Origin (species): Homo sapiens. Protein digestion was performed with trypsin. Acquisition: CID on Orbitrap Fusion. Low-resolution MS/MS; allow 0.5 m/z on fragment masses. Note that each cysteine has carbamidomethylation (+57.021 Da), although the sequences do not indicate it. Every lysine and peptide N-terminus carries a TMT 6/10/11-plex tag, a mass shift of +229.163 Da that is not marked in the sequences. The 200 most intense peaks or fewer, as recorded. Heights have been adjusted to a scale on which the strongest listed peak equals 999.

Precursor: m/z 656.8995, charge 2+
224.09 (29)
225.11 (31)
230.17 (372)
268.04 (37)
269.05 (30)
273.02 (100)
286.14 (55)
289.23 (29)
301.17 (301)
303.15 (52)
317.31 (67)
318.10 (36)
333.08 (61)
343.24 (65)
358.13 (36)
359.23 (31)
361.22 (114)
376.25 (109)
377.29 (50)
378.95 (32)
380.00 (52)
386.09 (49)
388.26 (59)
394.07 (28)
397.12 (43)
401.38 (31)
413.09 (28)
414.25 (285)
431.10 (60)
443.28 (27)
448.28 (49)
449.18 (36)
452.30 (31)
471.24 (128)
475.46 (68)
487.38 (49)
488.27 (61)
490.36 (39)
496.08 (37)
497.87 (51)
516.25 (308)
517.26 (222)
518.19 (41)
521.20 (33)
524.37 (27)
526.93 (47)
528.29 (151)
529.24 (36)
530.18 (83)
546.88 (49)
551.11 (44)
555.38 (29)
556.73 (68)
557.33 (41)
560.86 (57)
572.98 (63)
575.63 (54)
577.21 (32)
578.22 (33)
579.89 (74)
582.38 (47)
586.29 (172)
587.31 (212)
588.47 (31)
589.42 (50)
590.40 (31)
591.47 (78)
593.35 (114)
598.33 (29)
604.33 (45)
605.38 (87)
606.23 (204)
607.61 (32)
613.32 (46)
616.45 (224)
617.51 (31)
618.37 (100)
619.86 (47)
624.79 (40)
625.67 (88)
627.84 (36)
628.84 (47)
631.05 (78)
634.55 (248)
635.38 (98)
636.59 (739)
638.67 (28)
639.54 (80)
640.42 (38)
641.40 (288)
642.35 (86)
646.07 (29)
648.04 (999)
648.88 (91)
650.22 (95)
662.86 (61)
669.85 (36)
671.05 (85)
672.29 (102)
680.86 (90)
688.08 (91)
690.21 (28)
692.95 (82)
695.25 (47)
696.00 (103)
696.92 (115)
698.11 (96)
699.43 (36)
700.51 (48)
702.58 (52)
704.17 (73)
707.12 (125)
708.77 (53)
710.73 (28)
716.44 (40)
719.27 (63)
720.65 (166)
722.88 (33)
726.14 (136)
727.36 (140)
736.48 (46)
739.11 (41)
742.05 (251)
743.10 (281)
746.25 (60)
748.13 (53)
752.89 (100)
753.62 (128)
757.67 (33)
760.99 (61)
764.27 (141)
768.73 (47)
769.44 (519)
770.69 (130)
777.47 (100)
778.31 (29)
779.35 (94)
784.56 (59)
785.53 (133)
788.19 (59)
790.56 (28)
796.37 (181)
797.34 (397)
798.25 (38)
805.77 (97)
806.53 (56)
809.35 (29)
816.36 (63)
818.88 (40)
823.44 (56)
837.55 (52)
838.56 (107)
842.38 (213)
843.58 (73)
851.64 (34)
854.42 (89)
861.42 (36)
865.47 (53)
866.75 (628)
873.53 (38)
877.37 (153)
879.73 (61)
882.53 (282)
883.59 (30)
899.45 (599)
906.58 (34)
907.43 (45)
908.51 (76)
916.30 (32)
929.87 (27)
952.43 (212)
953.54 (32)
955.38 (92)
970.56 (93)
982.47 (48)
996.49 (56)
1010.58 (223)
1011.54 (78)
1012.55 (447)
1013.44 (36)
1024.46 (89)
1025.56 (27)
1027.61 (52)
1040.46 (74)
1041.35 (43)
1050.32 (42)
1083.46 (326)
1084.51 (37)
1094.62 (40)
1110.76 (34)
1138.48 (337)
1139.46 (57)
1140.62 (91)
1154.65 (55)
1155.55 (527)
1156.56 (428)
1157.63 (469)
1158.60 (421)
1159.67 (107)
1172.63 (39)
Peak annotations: y2 (303.15), y3 (431.10), y5 (672.29), y6 (785.53), y7 (842.38), y8 (899.45), y9 (1012.55), b1 (301.17), b2 (414.25), b3 (471.24), b4 (528.29), b5 (641.40), b6 (769.44), b7 (882.53), b8 (1010.58), y2-NH3 (286.14), b7-NH3 (865.47), a3 (443.28), precursor-H2O++ (648.04), b4 M+1 (529.24), b5 M+1 (642.35), b7 M+1 (883.59), b8 M+1 (1011.54), y9 M+1 (1013.44)
Best candidate: ALGGLQLQQR
Est. probability: 99%
Close rivals: none
PTMs: only the fixed ones
Elemental formula: C54[13C]4H102N17[15N]O16
Calculated monoisotopic mass: 1311.7826 Da
Precursor error: +1.4 ppm
Cleavages seen: 8 of 9
From protein: Tenascin-R (TNR, Q92752)
Protein positions: 363-372
Observed mass: 1311.784 Da
Specificity: one end was not made by the enzyme